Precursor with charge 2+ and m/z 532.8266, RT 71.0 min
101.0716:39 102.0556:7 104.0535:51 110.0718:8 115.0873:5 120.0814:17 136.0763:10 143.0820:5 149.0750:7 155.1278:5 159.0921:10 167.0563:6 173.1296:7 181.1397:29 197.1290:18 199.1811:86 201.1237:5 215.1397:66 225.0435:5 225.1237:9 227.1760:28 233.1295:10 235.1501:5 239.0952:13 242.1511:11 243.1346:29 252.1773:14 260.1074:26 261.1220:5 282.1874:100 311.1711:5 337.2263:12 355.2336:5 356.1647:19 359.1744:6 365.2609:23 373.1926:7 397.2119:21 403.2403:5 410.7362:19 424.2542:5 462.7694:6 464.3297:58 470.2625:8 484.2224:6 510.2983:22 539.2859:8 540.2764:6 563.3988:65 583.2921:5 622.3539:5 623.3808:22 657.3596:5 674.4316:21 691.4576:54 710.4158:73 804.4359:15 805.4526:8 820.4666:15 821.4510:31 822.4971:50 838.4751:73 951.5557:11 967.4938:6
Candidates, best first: {"LLQSLLDTR[Label:13C(6)]": 0.99}
PTMs: a heavy SILAC label on R9 | Chemical formula: C40[13C]6H83N13O15 | Monoisotopic mass: 1063.6333 Da | Mass error: +5.0 ppm | Bond coverage: 8 of 8 | From protein: Protein flightless-1 homolog (FLII, Q13045) | Residues: 765-773 | Protein's organism: Homo sapiens
Fragment ions: immonium Q 101.0716, SL-CO internal 173.1296, y1 181.1397, a2 199.1811, SL internal 201.1237, b2 227.1760, LQ internal 242.1511, y2 282.1874, b3-H2O 337.2263, b3 355.2336, y3 397.2119, y7-H2O 2+ 410.7362, b4-H2O 424.2542, y4 510.2983, y5 623.3808, y6 710.4158, y7-H2O 820.4666, y7-NH3 821.4510, y7 838.4751, y8 951.5557

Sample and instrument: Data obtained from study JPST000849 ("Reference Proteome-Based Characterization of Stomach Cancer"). The specimen is from Homo sapiens. Quantitative proteomic characterization of stomach (gastric) cancer cell lines using a SILAC-labelled reference proteome as an internal standard. Several gastric cancer cell lines (SNU-1, SNU-5, SNU-16, MKN-45, MKN-74) were analysed with replicates and peptide fractionation. Conditions of this sample: strain: SNU-16; material: cells; health: stomach cancer; fraction: fraction 6. Cleavage enzyme: trypsin. Instrument = Q Exactive; fragmentation = HCD.